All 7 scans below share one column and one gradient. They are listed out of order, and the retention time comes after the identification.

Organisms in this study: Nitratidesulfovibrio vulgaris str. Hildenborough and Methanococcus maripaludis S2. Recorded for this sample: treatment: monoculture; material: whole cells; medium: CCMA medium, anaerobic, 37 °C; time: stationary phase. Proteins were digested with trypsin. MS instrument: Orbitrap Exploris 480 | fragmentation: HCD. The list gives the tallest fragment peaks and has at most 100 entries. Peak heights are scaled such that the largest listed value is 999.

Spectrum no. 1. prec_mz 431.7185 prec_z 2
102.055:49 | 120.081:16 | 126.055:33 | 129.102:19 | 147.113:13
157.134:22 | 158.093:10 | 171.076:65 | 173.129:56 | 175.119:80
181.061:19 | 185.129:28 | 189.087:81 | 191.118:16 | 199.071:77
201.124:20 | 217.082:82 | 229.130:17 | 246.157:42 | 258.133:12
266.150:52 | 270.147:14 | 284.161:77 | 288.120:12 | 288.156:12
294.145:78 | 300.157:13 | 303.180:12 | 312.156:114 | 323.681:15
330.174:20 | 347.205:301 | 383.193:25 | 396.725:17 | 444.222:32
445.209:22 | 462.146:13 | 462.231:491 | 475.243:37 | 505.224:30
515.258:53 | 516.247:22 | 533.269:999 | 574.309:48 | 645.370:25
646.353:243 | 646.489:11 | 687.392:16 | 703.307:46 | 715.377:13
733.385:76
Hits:
#1 ESIADTAR (99%)
Labelled peaks: 533.269 [y5+], 462.231 [y4+], 347.205 [y3+], 646.353 [y6+], 312.156 [b3-H2O+], 217.082 [b2+], 189.087 [a2+], 175.119 [y1+], 199.071 [b2-H2O+], 733.385 [y7+], 173.129 [SI-CO internal], 515.258 [y5-H2O+], 102.055 [a1+], 246.157 [y2+], 444.222 [y4-H2O+], 185.129 [IA internal], 383.193 [b4-H2O+], 157.134 [IA-CO internal], 445.209 [y4-NH3+], 516.247 [y5-NH3+], 201.124 [SI internal], 330.174 [y3-NH3+], 229.130 [y2-NH3+], 323.681 [y6++], 300.157 [IAD internal], 715.377 [y7-H2O+], 258.133 [y5-H2O++], 288.120 [ADT internal], 158.093 [y1-NH3+]
RT (min): 10.1

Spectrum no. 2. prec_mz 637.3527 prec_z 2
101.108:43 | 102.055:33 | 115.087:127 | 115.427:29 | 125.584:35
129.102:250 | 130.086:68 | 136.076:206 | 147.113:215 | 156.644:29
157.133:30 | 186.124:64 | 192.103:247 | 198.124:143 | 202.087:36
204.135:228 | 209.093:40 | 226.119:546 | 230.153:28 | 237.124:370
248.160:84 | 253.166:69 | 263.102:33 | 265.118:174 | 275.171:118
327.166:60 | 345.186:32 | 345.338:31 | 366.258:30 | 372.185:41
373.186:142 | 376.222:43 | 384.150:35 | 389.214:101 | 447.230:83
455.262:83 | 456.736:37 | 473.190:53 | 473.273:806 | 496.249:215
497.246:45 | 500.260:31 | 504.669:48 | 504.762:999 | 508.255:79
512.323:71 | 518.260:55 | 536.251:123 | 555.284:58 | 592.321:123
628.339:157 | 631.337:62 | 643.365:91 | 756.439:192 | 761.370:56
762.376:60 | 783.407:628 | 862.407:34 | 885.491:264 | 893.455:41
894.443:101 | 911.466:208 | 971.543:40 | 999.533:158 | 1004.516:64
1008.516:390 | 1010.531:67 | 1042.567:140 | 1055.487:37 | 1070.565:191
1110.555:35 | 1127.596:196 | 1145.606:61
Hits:
#1 LRIEMIENAGK (99%)
Labelled peaks: 885.491 [b7+], 129.102 [y1-H2O+], 204.135 [y2+], 147.113 [y1+], 1127.596 [b10+], 756.439 [b6+], 1070.565 [b9+], 999.533 [b8+], 628.339 [p-H2O++], 373.186 [y7-NH3++], 1042.567 [a9+], 275.171 [y3+], 389.214 [y4+], 643.365 [b5+], 512.323 [b4+], 253.166 [b2-NH3+], 130.086 [y1-NH3+], 1004.516 [y9+], 186.124 [y2-H2O+], 631.337 [y6+], 762.376 [y7+], 555.284 [b10-H2O++], 518.260 [y5+], 101.108 [immonium K], 372.185 [y4-NH3+], 1110.555 [b10-NH3+], 102.055 [immonium E], 500.260 [b8++]
RT (min): 23.1

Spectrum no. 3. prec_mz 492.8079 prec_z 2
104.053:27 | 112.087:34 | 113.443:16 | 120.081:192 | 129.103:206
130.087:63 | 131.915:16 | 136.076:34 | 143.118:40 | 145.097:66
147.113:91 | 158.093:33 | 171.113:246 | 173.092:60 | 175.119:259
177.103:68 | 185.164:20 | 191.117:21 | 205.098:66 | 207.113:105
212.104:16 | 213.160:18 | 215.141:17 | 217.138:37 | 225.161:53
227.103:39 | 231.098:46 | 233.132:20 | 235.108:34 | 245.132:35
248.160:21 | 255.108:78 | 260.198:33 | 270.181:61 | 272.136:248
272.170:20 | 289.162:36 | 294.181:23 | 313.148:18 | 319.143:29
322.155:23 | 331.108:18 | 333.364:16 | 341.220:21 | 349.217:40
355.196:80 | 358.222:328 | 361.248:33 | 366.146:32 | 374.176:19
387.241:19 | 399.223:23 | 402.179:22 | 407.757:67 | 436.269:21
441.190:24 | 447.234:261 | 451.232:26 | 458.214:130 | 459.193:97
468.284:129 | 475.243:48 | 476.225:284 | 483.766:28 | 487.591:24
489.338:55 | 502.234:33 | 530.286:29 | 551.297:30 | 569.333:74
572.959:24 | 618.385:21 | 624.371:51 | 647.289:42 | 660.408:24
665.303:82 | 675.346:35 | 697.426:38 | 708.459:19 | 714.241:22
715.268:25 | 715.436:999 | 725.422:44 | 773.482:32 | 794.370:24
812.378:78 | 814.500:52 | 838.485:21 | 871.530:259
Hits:
#1 IGVPEKITK (99%)
Labelled peaks: 715.436 [y6+], 358.222 [y6++], 871.530 [y8+], 171.113 [b2+], 129.103 [y1-H2O+], 468.284 [PEKI internal], 147.113 [y1+], 355.196 [PEK internal], 569.333 [PEKIT internal], 407.757 [y7++], 130.087 [y1-NH3+], 270.181 [b3+], 489.338 [y4+], 814.500 [y7+], 624.371 [b6+], 349.217 [b4-H2O+], 143.118 [a2+], 697.426 [y6-H2O+], 361.248 [y3+], 436.269 [y8++], 248.160 [y2+], 618.385 [y5+]
RT (min): 13.4

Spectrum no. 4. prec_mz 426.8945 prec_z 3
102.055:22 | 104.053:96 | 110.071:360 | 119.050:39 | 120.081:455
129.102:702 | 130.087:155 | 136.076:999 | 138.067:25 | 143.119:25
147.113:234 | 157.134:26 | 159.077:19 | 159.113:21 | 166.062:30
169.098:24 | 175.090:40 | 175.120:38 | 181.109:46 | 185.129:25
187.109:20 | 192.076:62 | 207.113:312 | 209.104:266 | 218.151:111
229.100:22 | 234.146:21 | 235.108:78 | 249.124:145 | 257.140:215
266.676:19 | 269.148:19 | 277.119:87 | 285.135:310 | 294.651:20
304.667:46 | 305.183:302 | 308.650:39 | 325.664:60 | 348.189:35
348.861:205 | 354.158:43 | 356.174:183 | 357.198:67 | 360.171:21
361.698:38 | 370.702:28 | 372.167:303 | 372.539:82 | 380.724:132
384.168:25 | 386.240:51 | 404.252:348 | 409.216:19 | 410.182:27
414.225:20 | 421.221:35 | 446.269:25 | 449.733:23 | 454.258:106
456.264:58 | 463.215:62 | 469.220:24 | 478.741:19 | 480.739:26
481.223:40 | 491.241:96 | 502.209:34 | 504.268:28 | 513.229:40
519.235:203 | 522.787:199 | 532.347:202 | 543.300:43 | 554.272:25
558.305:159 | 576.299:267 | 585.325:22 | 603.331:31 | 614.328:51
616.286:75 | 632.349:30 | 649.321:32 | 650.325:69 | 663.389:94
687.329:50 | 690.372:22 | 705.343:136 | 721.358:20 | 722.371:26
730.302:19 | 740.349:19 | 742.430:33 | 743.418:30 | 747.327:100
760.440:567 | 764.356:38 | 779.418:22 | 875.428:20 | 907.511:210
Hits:
#1 YAHFPMKVSAK (99%)
Labelled peaks: 136.076 [immonium Y], 129.102 [y1-H2O+], 760.440 [y7+], 120.081 [immonium F], 110.071 [immonium H], 404.252 [y4+], 207.113 [a2+], 285.135 [HF internal], 372.167 [b3+], 305.183 [y3+], 209.104 [AH internal], 147.113 [y1+], 257.140 [HF-CO internal], 907.511 [y8+], 348.861 [y9+++], 519.235 [b4+], 532.347 [y5+], 522.787 [y9++], 356.174 [AHF internal], 558.305 [y10++], 130.087 [y1-NH3+], 380.724 [y7++], 218.151 [y2+], 454.258 [y8++], 747.327 [b6+], 104.053 [immonium M], 491.241 [a4+], 663.389 [y6+], 372.539 [y10+++], 235.108 [b2+], 616.286 [b5+], 357.198 [PMK internal], 456.264 [PMKV internal], 386.240 [y4-H2O+], 181.109 [AH-CO internal], 543.300 [PMKVS internal], 354.158 [b3-H2O+], 513.229 [HFPM internal], 308.650 [b5++], 421.221 [p-NH3+++], 742.430 [y7-H2O+], 743.418 [y7-NH3+], 504.268 [FPMK internal], 169.098 [VS-H2O internal], 229.100 [PM internal], 159.113 [VS-CO internal], 875.428 [b7+], 187.109 [VS internal], 266.676 [y5++], 159.077 [SA internal], 478.741 [b8-H2O++]
Likely interfering peptide: FELDNSK (2+), giving 234.146 [y2+], 277.119 [b2+], 348.189 [y3+], 463.215 [y4+], 576.299 [y5+], 705.343 [y6+]
RT (min): 15.2

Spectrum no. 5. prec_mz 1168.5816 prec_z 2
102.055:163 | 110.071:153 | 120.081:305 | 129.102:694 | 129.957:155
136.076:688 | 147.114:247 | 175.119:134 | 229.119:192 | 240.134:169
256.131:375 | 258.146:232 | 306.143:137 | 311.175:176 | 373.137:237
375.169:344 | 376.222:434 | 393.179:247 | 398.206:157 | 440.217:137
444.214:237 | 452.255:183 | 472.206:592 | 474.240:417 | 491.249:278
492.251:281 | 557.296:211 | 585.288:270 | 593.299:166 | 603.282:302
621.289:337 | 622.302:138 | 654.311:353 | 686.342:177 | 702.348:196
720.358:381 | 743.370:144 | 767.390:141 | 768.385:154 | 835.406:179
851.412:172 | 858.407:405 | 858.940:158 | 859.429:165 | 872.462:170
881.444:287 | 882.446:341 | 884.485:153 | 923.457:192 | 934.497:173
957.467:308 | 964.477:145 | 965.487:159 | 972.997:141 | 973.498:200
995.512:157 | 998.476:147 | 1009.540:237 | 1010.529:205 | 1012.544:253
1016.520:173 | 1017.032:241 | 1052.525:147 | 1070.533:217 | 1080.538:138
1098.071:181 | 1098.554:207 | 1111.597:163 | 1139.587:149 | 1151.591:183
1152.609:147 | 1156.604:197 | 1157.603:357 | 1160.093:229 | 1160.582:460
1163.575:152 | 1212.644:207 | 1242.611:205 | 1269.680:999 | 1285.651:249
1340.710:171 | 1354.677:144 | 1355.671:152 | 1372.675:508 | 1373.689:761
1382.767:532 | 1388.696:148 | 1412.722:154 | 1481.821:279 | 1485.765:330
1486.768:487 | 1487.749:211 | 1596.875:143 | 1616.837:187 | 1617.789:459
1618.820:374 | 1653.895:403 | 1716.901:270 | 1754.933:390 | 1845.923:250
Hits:
#1 AAYSVEVMLSEFKNIYDTQK (99%)
Labelled peaks: 1373.689 [y11+ isotope], 129.102 [y1-H2O+], 136.076 [immonium Y], 1372.675 [y11+], 1486.768 [y12+ isotope], 376.222 [y3+], 474.240 [b5-H2O+], 720.358 [b7+], 654.311 [y5+], 375.169 [b4-H2O+], 621.289 [b6+], 1485.765 [y12+], 120.081 [immonium F], 603.282 [b6-H2O+], 881.444 [y7+], 492.251 [b5+], 491.249 [y4+], 1845.923 [b16+], 1285.651 [y10+], 147.114 [y1+], 393.179 [b4+], 1009.540 [y8+], 258.146 [y2-NH3+], 1156.604 [y9+], 702.348 [b7-H2O+], 923.457 [b16++], 851.412 [b8+], 593.299 [a6+], 102.055 [immonium E], 965.487 [b9+ isotope], 1355.671 [y11-NH3+], 1139.587 [y9-NH3+], 964.477 [b9+], 1354.677 [y11-H2O+], 767.390 [y6+], 306.143 [b3+]
RT (min): 46.6

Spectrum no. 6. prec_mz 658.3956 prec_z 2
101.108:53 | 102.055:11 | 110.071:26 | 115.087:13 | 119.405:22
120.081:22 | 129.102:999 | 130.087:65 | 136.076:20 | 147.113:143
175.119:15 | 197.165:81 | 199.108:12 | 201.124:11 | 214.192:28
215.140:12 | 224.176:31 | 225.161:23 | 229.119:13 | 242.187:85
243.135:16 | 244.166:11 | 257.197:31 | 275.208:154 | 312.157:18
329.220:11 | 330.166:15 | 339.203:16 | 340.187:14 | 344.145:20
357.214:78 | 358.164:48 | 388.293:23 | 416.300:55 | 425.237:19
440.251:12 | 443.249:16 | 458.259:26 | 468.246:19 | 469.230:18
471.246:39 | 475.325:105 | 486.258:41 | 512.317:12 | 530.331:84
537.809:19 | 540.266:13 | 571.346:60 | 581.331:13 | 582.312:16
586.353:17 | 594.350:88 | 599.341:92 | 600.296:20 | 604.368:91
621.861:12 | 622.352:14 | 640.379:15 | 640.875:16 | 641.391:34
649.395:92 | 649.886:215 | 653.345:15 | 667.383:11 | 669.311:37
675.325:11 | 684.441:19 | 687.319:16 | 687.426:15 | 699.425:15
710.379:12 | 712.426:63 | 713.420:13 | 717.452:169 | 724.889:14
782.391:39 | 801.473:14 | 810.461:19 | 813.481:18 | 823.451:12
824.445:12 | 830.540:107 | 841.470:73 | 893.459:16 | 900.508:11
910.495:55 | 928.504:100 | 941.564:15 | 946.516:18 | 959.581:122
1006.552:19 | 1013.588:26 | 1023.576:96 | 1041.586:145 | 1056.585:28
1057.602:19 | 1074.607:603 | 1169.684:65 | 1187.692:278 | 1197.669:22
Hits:
#1 KIDEIIESIKK (99%)
Labelled peaks: 129.102 [y1-H2O+], 1074.607 [y9+], 1187.692 [y10+], 649.886 [p-NH3++], 717.452 [y6+], 275.208 [y2+], 1041.586 [b9+], 147.113 [y1+], 959.581 [y8+], 830.540 [y7+], 475.325 [y4+], 928.504 [b8+], 1023.576 [b9-H2O+], 599.341 [b5+], 649.395 [p-H2O++], 604.368 [y5+], 594.350 [y10++], 242.187 [b2+], 357.214 [b3+], 841.470 [b7+], 1169.684 [b10+], 130.087 [y1-NH3+], 712.426 [b6+], 571.346 [a5+], 910.495 [b8-H2O+], 101.108 [a1+], 358.164 [IDE internal], 486.258 [b4+], 471.246 [IDEI internal], 224.176 [b2-H2O+], 257.197 [y2-H2O+], 214.192 [a2+], 1013.588 [a9+], 458.259 [a4+], 225.161 [b2-NH3+], 388.293 [y3+], 468.246 [b4-H2O+], 537.809 [y9++], 469.230 [b4-NH3+], 312.157 [IES-H2O internal], 586.353 [y5-H2O+], 243.135 [EI internal], 443.249 [IIES internal], 339.203 [b3-H2O+], 582.312 [b5-NH3+], 941.564 [y8-H2O+], 330.166 [IES internal], 340.187 [b3-NH3+], 229.119 [ID internal], 581.331 [b5-H2O+], 824.445 [b7-NH3+], 215.140 [EI-CO internal], 823.451 [b7-H2O+], 201.124 [SI internal], 102.055 [immonium E], 329.220 [a3+], 900.508 [a8+]
RT (min): 21.5

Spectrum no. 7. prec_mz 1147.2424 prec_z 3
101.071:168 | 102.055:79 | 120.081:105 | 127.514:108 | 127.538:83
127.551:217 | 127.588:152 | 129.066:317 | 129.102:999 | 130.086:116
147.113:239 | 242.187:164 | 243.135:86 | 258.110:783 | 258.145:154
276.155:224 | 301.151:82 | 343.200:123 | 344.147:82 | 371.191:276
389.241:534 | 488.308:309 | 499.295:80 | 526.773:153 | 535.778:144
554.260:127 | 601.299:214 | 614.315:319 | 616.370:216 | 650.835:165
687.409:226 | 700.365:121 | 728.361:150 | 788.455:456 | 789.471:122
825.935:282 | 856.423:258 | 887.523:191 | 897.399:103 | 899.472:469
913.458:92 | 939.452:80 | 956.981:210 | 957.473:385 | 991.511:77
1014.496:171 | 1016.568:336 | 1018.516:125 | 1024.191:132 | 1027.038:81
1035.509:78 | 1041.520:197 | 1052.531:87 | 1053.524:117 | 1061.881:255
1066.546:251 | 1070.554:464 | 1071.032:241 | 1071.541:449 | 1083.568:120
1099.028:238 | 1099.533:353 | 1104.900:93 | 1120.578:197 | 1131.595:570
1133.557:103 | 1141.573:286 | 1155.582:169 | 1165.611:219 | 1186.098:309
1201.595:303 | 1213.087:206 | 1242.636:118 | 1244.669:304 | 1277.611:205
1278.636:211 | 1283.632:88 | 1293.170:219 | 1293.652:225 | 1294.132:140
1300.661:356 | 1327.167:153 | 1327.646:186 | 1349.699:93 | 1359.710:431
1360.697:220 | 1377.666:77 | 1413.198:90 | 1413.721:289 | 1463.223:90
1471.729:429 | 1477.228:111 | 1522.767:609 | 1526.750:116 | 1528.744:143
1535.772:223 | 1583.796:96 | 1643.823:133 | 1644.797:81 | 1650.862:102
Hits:
#1 GAELKDNQTIMVIDDFKYDINEVTAQVLEK (90%)
Labelled peaks: 129.102 [y1-H2O+], 258.110 [b3+], 389.241 [y3+], 1070.554 [b10+], 788.455 [y7+], 957.473 [b9+], 1300.661 [b12+], 1099.533 [b19++ isotope], 1016.568 [y9+], 614.315 [b6+], 129.066 [b2+], 488.308 [y4+], 1201.595 [b11+], 1141.573 [p-NH3+++], 371.191 [b4+], 856.423 [b8+], 147.113 [y1+], 1099.028 [b19++], 687.409 [y6+], 276.155 [y2+], 616.370 [y5+], 601.299 [b11++], 1041.520 [b18++], 887.523 [y8+], 1155.582 [b20++], 101.071 [a2+], 650.835 [b12++], 242.187 [LK internal], 258.145 [y2-H2O+], 526.773 [b10-H2O++], 728.361 [b7+], 535.778 [b10++], 1643.823 [b15+], 554.260 [DFKY internal], 343.200 [a4+], 700.365 [a7+], 1053.524 [b10-NH3+], 1526.750 [y26-NH3++], 130.086 [y1-NH3+], 120.081 [immonium F], 1283.632 [b12-NH3+], 1052.531 [b10-H2O+], 243.135 [EL internal], 301.151 [TAQ internal], 344.147 [IDD internal], 499.295 [b5+], 939.452 [b9-H2O+], 102.055 [immonium E]
RT (min): 54.1